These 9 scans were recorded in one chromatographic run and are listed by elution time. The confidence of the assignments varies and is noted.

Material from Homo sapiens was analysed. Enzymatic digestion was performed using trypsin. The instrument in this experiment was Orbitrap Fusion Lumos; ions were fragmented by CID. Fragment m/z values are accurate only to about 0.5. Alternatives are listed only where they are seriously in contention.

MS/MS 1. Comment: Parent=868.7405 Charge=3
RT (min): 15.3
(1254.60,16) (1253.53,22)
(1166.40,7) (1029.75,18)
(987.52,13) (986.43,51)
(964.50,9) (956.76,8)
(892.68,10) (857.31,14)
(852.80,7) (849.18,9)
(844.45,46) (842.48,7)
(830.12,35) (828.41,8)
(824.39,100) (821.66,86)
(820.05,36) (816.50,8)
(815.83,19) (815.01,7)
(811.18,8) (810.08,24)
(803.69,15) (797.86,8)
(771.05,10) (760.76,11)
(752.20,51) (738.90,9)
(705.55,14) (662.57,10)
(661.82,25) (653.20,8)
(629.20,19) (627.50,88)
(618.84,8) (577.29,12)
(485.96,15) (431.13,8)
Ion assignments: {"577.29": "y3", "485.96": "y6(2+)", "1253.53": "y9", "627.50": "y9(2+)", "810.08": "y12(2+)", "431.13": "b2", "629.20": "b4", "857.31": "b6", "986.43": "b7", "816.50": "y5-NH3", "661.82": "y10-H3PO4(2+)", "1166.40": "b9-H2O", "987.52": "b7 13C", "1254.60": "y9 13C"}
Rank 1: [+229.1629]-SNPTPMEPTS[+79.9663]PGEHQQNSK[+229.1629], very high, 98%
Modified residues: a TMT 6/10/11-plex tag on the N-terminus, phosphorylation on S10 and a TMT 6/10/11-plex tag on K19
Mass error: -3.7 ppm
Explained intensity: 37%
Protein: Protein FAM193A (FAM193A, P78312)

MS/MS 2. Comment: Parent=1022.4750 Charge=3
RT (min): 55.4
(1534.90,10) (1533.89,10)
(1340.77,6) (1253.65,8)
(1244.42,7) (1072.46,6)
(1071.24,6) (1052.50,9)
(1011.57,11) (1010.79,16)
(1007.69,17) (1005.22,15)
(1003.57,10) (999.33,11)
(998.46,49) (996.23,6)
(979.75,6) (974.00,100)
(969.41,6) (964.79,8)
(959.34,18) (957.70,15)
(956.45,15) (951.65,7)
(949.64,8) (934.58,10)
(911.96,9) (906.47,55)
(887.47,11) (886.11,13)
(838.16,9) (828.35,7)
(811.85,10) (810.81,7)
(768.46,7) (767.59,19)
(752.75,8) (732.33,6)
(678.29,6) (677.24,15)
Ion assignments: {"677.24": "y6", "906.47": "y8", "1533.89": "y14", "767.59": "y14(2+)", "810.81": "y15(2+)", "998.46": "y19(2+)", "828.35": "b5", "959.34": "b17(2+)", "1340.77": "b11-H2O", "956.45": "a7", "1253.65": "b23-H3PO4(2+) or b10-H2O", "678.29": "y6 13C", "1534.90": "y14 13C"}
Rank 1: [+229.1629]-SQS[+79.9663]SEGVSSLSSSPSNSLETQSQSLSR, very low, 30%; or [+229.1629]-SQSS[+79.9663]EGVSSLSSSPSNSLETQSQSLSR, very low, 25%; or [+229.1629]-S[+79.9663]QSSEGVSSLSSSPSNSLETQSQSLSR, very low, 20%; or something else, very low, 25%

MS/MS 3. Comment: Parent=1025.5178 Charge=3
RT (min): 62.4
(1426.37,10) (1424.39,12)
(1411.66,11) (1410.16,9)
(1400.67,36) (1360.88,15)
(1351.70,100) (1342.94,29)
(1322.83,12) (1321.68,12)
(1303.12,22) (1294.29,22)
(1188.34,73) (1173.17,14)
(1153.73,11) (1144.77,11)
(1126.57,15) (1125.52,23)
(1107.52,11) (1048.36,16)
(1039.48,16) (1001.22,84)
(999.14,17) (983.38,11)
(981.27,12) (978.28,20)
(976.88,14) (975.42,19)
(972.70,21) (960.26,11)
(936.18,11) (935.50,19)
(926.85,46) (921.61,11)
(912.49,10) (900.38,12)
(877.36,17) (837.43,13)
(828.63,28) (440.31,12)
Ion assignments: {"900.38": "y8", "1125.52": "y10", "1321.68": "y12", "1342.94": "b19(2+)", "1400.67": "b20(2+)", "1107.52": "y10-H2O", "828.63": "b10-H3PO4(2+)", "926.85": "b12-H3PO4(2+)", "1351.70": "b20-H3PO4(2+)", "877.36": "b10(2+) or b11-H3PO4(2+)", "975.42": "b12(2+) or b13-H3PO4(2+)", "1126.57": "y10 13C", "1322.83": "y12 13C"}
Rank 1: [+229.1629]-RVS[+79.9663]EVEEEK[+229.1629]EPVPQPLPSDDTR, high, 90%
Modified residues: a TMT 6/10/11-plex tag on the N-terminus, phosphorylation on S3 and a TMT 6/10/11-plex tag on K9
Mass error: -1.9 ppm
Explained intensity: 42%
Protein: U4/U6.U5 tri-snRNP-associated protein 1 (SART1, O43290)

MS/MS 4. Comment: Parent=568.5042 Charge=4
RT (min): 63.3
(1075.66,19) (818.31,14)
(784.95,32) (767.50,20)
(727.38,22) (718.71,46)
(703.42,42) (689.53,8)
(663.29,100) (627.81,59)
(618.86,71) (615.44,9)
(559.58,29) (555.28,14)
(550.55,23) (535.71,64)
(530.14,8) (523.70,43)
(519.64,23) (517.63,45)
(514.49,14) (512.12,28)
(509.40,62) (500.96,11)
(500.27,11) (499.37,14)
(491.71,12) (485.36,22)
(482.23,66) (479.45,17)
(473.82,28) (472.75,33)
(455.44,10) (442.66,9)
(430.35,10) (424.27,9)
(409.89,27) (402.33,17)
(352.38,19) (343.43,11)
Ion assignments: {"627.81": "y10(2+)", "663.29": "y11(2+)", "727.38": "y12(2+)", "784.95": "y13(2+)", "343.43": "b1", "430.35": "b2", "517.63": "b3", "703.42": "b4", "455.44": "y4-NH3", "514.49": "y9-H3PO4(2+)", "615.44": "b9-H3PO4(2+)", "472.75": "y4 or y8(2+)"}
Rank 1: [+229.1629]-LSSWDQAET[+79.9663]PGHT[+79.9663]PSLR, low, 50%; or [+229.1629]-LSSWDQAET[+79.9663]PGHTPS[+79.9663]LR, low, 50%
Protein: Splicing factor 3B subunit 1 (SF3B1, O75533)

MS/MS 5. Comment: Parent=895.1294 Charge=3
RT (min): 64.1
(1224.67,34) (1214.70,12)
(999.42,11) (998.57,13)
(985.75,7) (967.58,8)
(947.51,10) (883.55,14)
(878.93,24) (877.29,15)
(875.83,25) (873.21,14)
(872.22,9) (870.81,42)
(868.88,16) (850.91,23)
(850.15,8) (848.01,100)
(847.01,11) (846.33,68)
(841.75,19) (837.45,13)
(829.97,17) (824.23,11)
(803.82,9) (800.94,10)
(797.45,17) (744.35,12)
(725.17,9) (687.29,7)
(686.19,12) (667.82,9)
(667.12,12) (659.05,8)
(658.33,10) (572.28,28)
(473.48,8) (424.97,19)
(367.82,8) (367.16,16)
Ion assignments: {"424.97": "y3(2+)", "725.17": "y8(2+)", "572.28": "b4", "686.19": "b5", "967.58": "b8", "473.48": "y4-H2O(2+)", "850.15": "y10-H2O(2+)", "837.45": "b7-NH3"}
Rank 1: [+229.1629]-GGIDNPAITS[+79.9663]DQELDDK[+229.1629]K[+229.1629], low, 60%; or [+229.1629]-GGIDNPAIT[+79.9663]SDQELDDK[+229.1629]K[+229.1629], very low, 30%
Protein: Rho GTPase-activating protein 5 (ARHGAP5, Q13017)

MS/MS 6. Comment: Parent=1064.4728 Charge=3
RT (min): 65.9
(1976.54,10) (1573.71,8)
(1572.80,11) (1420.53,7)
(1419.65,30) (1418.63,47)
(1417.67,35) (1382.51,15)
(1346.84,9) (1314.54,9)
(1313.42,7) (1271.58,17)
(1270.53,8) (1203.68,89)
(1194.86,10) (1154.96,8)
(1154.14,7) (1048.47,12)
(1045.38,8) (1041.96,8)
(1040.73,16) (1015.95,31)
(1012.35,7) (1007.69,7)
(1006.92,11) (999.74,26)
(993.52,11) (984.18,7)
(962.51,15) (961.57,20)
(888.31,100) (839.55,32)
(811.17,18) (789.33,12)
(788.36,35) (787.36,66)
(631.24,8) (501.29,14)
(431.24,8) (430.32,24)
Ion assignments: {"501.29": "y5", "1313.42": "y12", "811.17": "y15(2+)", "839.55": "y16(2+)", "888.31": "y17(2+)", "961.57": "y18(2+)", "1154.96": "y21(2+)", "787.36": "b5", "1012.35": "b7", "1270.53": "b9", "1417.67": "b10", "1040.73": "b17(2+)", "1154.14": "y22-H3PO4(2+)", "430.32": "y4 or a2", "788.36": "b5 13C"}
Rank 1: [+229.1629]-MPETVPQEEM[+15.9949]PGPPLNSES[+79.9663]GEEAPTGR, moderate, 75%; or [+229.1629]-MPETVPQEEM[+15.9949]PGPPLNS[+79.9663]ESGEEAPTGR, very low, 15%
Protein: DNA-directed RNA polymerase I subunit RPA34 (POLR1G, O15446)

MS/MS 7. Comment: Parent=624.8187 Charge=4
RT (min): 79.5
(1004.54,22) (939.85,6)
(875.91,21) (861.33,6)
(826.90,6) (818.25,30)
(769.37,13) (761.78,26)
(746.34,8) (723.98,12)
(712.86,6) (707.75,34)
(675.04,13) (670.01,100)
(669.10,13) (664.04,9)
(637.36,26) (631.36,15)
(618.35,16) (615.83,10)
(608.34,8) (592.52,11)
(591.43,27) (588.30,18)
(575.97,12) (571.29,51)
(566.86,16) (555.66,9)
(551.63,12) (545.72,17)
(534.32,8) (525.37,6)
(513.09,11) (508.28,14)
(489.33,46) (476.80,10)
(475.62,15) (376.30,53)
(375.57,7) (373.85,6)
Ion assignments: {"376.30": "y1", "489.33": "y2", "618.35": "y3", "746.34": "y4", "373.85": "y4(2+)", "861.33": "y5", "723.98": "y8(2+)", "761.78": "b9(2+)", "818.25": "b10(2+)", "875.91": "b11(2+)", "939.85": "b12(2+)", "1004.54": "b13(2+)", "534.32": "b8-H3PO4(2+)", "712.86": "b9-H3PO4(2+)", "769.37": "b10-H3PO4(2+)", "826.90": "b11-H3PO4(2+)"}
Rank 1: [+229.1629]-SASQS[+79.9663]S[+79.9663]LDK[+229.1629]LDQELK[+229.1629], very low, 25%; or [+229.1629]-SAS[+79.9663]QS[+79.9663]SLDK[+229.1629]LDQELK[+229.1629], very low, 20%; or [+229.1629]-S[+79.9663]ASQS[+79.9663]SLDK[+229.1629]LDQELK[+229.1629], very low, 20%; or [+229.1629]-SAS[+79.9663]QSS[+79.9663]LDK[+229.1629]LDQELK[+229.1629], very low, 15%; or something else, very low, 20%

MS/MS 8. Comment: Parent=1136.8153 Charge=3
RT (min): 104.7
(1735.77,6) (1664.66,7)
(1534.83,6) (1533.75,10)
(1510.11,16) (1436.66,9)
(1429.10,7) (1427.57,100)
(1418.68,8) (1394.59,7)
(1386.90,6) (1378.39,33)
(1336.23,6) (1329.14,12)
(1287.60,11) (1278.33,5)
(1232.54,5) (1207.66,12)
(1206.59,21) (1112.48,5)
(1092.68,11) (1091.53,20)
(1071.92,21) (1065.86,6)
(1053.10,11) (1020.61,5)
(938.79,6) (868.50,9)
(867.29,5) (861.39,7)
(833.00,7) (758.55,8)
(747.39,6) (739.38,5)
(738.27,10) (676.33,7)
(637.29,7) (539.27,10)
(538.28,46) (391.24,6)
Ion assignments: {"391.24": "y3", "538.28": "y4", "637.29": "y5", "738.27": "y6", "867.29": "y7", "1278.33": "y10", "938.79": "y15(2+)", "676.33": "b4", "747.39": "b5", "861.39": "b6", "1091.53": "b8", "1206.59": "b9", "1533.75": "b12", "1664.66": "b13", "833.00": "b13(2+)", "1735.77": "b14", "868.50": "b14(2+)", "1065.86": "b17(2+)", "1336.23": "b21(2+)", "1510.11": "b24(2+)", "1427.57": "b23-H2O(2+)", "1053.10": "y18-H3PO4(2+) or y17(2+)", "539.27": "y4 13C", "739.38": "y6 13C", "1092.68": "b8 13C", "1207.66": "b9 13C", "1534.83": "b12 13C"}
Rank 1: [+229.1629]-YGLLANTEDPTEMAS[+79.9663]LDS[+79.9663]DEETVFESR, high, 95%
Modified residues: a TMT 6/10/11-plex tag on the N-terminus, phosphorylation on S15 and phosphorylation on S18
Mass error: -0.1 ppm
Explained intensity: 73%
Protein: Protein FAM174C (FAM174C, Q9BVV8)

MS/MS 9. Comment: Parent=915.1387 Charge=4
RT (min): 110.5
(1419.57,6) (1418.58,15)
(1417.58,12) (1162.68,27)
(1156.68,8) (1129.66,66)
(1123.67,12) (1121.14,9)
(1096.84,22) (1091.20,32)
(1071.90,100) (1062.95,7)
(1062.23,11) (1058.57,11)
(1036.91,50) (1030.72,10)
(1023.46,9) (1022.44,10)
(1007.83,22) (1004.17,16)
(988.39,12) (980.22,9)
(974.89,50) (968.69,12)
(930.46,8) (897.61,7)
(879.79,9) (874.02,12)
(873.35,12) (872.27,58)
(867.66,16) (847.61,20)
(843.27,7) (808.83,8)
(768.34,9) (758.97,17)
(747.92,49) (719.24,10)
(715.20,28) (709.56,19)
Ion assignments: {"1121.14": "y19(2+)", "747.92": "y19(3+)", "1007.83": "y25(3+)", "1036.91": "y26(3+)", "1091.20": "y27(3+)", "1417.58": "b11", "709.56": "b11(2+)", "758.97": "b12(2+)", "1022.44": "y18-H3PO4(2+)", "719.24": "b6-H2O", "974.89": "y24(3+) or y25-H3PO4(3+)", "1071.90": "y18(2+) or y19-H3PO4(2+)"}
Rank 1: [+42.0106]-MVDYSVWDHIEVSDDEDETHPNIDTAS[+79.9663]LFR, very low, 35%; or [+42.0106]-MVDYSVWDHIEVS[+79.9663]DDEDETHPNIDTASLFR, very low, 30%; or [+42.0106]-MVDYSVWDHIEVSDDEDETHPNIDT[+79.9663]ASLFR, very low, 15%; or [+42.0106]-MVDYSVWDHIEVSDDEDET[+79.9663]HPNIDTASLFR, very low, 5%
Protein: Hsp90 co-chaperone Cdc37 (CDC37, Q16543)